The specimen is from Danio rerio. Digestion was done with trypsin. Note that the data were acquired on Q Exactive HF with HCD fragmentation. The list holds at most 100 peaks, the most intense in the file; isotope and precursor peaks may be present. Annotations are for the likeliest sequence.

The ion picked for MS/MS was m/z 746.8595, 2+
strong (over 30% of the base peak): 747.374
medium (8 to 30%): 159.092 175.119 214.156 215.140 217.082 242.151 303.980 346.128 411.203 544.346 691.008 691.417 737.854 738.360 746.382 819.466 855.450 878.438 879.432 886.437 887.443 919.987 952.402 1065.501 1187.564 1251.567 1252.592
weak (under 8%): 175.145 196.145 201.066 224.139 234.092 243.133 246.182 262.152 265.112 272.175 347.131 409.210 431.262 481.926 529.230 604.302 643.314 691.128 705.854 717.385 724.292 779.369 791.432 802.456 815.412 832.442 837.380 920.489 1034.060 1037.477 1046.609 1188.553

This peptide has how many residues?
12 residues in total.

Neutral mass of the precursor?
The expression (m/z − 1.00728) × 2 evaluates to 1491.704 Da.

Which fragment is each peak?
175.119 y1 +R
262.152 y2 +S
724.292 y6
837.380 y7 +L
952.402 y8 +D
1065.501 y9 +L
1251.567 y10 +W
242.151 b2 +QI
224.139 b2-H2O
411.203 b3-NH3
214.156 a2
737.854 precursor-H2O++
346.128 internal EES
159.092 imm W
738.360 precursor-H2O++ iso1

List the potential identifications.
* QIWLDLGM(+15.99)EESR, 0.99

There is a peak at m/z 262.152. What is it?
Assignment for m/z 262.152: y2, i.e. the last 2 residues (SR), charge 1+.